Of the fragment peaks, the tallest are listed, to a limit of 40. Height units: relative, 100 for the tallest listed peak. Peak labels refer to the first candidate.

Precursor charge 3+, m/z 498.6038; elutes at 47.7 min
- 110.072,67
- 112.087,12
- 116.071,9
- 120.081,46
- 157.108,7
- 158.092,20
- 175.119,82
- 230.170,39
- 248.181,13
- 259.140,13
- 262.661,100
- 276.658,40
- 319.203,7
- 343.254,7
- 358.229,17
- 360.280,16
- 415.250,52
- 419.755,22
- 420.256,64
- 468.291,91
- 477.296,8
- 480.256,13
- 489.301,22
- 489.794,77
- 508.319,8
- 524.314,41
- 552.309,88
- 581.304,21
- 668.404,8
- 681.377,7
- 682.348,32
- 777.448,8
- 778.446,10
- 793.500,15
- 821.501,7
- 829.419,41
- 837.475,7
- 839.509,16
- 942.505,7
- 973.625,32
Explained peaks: 110.072 is imm H; 112.087 is imm R-NH3; 120.081 is imm F; 157.108 is y1-H2O; 158.092 is y1-NH3; 175.119 is y1; 230.170 is intact tag; 259.140 is y2-NH3; 276.658 is b3^2+; 358.229 is b1; 415.250 is b2; 480.256 is y4; 524.314 is a3; 552.309 is b3; 581.304 is y5; 682.348 is y6; 829.419 is y7; 942.505 is y8
Peptide: (tmt)-QGHIFTTGFTR, probability 0.99
Modified residues: a TMT 6/10/11-plex tag on the N-terminus
Elemental formula: C65[13C]4H105N18[15N]O18
Calculated mass: 1492.7990 Da
Error: -6.3 ppm
Explained intensity: 53%
Bond coverage: 8 of 10
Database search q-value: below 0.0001
Species: Equus caballus
Neutral mass: 1492.790 Da
Residues the ladder does not order: G8-T10

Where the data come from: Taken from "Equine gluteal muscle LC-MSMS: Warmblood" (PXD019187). The specimen is from Equus caballus. Sample details: strain: Warmblood; material: gluteus medius muscle; mixed groups: myofibrillar myopathy and control horses in one TMT10 set; extract: RIPA buffer protein extract, tryptic peptides. Protein cleavage by trypsin. The mass spectrometer was Q Exactive HF.